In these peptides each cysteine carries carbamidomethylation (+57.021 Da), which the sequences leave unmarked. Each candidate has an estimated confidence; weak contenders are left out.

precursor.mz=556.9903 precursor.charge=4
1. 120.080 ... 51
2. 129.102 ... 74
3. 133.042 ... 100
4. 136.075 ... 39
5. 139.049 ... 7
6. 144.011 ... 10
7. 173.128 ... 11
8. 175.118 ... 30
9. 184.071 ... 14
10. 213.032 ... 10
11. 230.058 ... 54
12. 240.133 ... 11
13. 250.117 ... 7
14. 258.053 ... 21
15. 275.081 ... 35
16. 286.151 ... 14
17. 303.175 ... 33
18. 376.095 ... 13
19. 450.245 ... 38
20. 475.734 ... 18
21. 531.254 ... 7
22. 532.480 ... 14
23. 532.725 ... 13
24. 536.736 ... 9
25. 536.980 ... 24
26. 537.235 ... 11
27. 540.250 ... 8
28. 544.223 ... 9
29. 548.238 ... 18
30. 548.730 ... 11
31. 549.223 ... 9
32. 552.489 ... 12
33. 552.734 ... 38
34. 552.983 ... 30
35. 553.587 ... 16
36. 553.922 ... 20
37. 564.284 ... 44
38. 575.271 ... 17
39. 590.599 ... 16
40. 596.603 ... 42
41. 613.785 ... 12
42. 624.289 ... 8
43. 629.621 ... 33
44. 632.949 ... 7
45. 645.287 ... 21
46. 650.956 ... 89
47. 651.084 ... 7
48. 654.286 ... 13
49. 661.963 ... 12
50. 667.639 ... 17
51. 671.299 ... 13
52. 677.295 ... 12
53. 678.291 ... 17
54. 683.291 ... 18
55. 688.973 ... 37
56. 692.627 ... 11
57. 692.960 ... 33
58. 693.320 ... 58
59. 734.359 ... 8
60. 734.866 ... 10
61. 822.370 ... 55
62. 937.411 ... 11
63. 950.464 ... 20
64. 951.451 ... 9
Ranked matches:
  CNYEREM[Oxidation]FEKEENFQR: 99%
PTMs: oxidation on M7
Formula: C93H137N27O33S2
Matched intensity: 59%
Bonds covered: 13 of 15
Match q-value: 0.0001
Protein match: Vitellogenin-6 (vit-6, P18948)
Residues: 1514-1529
Organism: Caenorhabditis elegans
Observed mass: 2223.932 Da
Residues whose order the peaks leave open: R5-M7
Ions assigned: immonium F = 120.080; a(1) = 133.042; immonium Y = 136.075; y(1) = 175.118; b(2)-NH3 = 258.053; b(2) = 275.081; y(2)-NH3 = 286.151; y(2) = 303.175; y(3) = 450.245; y(7)++ = 475.734; y(8)-H2O++ = 531.254; y(8)++ = 540.250; precursor-H2O++++ = 552.489; precursor-NH3++++ = 552.734; precursor-NH3++++ M+1 = 552.983; y(12)+++ = 553.587; y(12)+++ M+1 = 553.922; y(4) = 564.284; y(13)+++ = 596.603; y(9)++ = 613.785; y(14)+++ = 650.956; y(10)-H2O++ = 678.291; y(15)+++ = 688.973; y(5) = 693.320; y(6) = 822.370; y(7) = 950.464

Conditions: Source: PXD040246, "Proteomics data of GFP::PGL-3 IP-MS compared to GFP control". Species: Caenorhabditis elegans. The sample: material: embryos; treatment: heat stress (26 °C); extract: GFP-Trap immunoprecipitation. Digestion protease: trypsin. For these measurements the instrument was Orbitrap Exploris 480 and fragmentation was done by HCD.